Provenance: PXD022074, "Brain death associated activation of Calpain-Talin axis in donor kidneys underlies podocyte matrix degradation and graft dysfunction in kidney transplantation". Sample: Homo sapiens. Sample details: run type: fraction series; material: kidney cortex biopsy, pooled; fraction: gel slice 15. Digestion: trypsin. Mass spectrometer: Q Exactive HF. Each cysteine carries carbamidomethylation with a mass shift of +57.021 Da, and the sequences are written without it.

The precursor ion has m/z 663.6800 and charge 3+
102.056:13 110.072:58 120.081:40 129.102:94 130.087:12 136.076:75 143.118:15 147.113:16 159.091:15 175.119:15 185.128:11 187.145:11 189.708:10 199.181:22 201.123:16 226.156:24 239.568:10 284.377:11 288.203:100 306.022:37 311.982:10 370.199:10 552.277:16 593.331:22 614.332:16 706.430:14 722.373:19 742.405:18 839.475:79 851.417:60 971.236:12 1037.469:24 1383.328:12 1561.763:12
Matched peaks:
- y2, 288.203
- y7, 839.475
- b7, 851.417
- b9, 1037.469
- b5, 593.331
- b6, 722.373
- PKNPD internal, 552.277
- y5, 614.332
- y1, 175.119
- imm(E), 102.056
Ranked matches: {"[+26.0157]-PLENLEEEGLPKNPDLR": "80%"}
Precursor neutral mass: 1988.018 Da